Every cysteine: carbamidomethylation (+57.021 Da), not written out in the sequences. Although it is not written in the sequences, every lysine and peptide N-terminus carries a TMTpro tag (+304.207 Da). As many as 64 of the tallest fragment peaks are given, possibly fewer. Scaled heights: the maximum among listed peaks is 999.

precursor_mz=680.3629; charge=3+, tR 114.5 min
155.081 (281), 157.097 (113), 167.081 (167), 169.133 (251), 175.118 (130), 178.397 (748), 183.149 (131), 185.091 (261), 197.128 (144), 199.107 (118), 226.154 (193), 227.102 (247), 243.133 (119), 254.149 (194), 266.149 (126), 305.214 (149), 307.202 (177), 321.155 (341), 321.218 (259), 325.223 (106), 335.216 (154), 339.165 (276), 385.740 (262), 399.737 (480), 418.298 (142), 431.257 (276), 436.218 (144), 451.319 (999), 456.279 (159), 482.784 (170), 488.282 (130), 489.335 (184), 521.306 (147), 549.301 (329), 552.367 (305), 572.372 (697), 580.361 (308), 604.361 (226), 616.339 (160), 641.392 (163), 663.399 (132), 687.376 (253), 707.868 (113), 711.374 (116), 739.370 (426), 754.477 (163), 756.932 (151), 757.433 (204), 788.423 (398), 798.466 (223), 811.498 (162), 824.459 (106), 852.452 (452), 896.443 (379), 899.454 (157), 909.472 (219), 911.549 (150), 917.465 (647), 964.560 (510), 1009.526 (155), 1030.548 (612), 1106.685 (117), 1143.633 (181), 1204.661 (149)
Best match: LAT(ph)PELLETAQALER 0.99
PTMs: phosphorylation on T3 | Molecular formula: C80[13C]7H149N20[15N]2O31P | Theoretical neutral mass: 2038.0672 Da | Intensity explained: 29% | Cleavages seen: 10 of 14 | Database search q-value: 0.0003 | Neutral mass: 2038.067 Da | Order not fixed by the main ion series: T3-E5, A12-E14
Interpreted peaks: b3-H3PO4 at 572.372, y8 at 917.465, y9 at 1030.548, y7 at 788.423, b5 at 896.443, y6 at 687.376, b5-H3PO4 at 798.466, b2 at 489.335, y10 at 1143.633, y5 at 616.339, y8-H2O at 899.454, b6 at 1009.526, b6-H3PO4 at 911.549, intact tag at 305.214, b1 at 418.298, y1 at 175.118, y4 at 488.282

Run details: Species sampled: Homo sapiens. Urea lysis, reduction/alkylation, LysC/trypsin digestion, TMTpro-18plex labelling, Fe-NTA phosphopeptide enrichment (mini-phos), StageTip desalting; nanoLC on Accucore C18 column, Orbitrap Fusion Lumos with FAIMSpro, high-resolution MS2. The sample: extract: phosphopeptide enrichment (Fe-NTA). Proteolysis was carried out with trypsin. Precursors were fragmented using HCD; instrument: Orbitrap Fusion Lumos.